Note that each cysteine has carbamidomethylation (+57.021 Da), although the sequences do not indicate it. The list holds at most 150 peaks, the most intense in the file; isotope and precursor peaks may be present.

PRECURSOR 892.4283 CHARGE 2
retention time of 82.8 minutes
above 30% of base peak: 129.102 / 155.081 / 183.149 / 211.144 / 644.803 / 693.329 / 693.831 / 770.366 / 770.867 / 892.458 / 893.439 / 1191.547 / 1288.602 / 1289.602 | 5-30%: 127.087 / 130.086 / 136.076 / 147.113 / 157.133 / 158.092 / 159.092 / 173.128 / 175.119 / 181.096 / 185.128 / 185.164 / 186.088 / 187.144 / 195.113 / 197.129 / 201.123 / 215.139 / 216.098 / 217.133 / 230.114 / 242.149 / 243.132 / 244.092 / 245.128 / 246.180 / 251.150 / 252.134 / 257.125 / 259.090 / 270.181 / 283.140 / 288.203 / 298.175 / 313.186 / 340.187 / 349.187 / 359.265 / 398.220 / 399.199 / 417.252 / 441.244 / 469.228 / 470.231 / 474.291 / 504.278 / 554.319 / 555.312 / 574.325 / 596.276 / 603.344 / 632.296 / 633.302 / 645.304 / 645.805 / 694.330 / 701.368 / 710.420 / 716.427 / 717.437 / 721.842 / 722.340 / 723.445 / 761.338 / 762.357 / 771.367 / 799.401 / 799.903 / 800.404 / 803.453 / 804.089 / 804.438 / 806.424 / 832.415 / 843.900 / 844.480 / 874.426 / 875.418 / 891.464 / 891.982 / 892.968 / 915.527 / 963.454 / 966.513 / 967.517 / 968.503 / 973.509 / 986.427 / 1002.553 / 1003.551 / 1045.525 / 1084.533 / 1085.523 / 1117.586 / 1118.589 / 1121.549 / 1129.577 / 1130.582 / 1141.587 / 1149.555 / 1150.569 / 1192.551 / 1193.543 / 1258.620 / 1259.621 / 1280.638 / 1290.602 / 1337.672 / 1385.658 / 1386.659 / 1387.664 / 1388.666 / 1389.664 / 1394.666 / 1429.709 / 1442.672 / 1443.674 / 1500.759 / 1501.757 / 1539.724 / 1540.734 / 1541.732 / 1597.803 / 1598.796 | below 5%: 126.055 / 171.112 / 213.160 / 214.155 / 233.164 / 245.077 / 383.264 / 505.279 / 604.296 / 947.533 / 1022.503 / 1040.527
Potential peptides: {"PFPGPPPMMMFPGPQR": 0.99}
Modifications: none; Chemical formula: C83H122N20O18S3; Theoretical neutral mass: 1782.8408 Da; Error: +0.7 ppm; Explained intensity: 39%; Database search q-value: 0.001; Neutral mass: 1782.842 Da
Ion assignments:
y1 175.119
y6 701.368
y7 832.415
y8 963.454
y10 1191.547
y10²⁺ 596.276
y11 1288.602
y11²⁺ 644.803
y12 1385.658
y12²⁺ 693.329
y13 1442.672
y13²⁺ 721.842
y14 1539.724
y14²⁺ 770.366
y15²⁺ 843.900
b2 245.128
b4 399.199
y1-NH3 158.092
a2 217.133
internal-PGP 252.134
internal-GPQ 283.140
internal-PGPP 349.187
y11²⁺ M+1 645.304
y11²⁺ M+2 645.805
y12²⁺ M+1 693.831
y12²⁺ M+2 694.330
y13²⁺ M+1 722.340
y14²⁺ M+1 770.867
y14²⁺ M+2 771.367
y10 M+1 1192.551
y11 M+1 1289.602
y11 M+2 1290.602
y12 M+1 1386.659
y13 M+1 1443.674
y14 M+1 1540.734
y14 M+2 1541.732

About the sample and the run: The sample is from Nasonia vitripennis. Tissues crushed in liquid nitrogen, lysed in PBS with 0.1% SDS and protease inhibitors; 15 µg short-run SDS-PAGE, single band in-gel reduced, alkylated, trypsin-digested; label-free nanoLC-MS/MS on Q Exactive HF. Digestion: trypsin. Spectra from Q Exactive HF.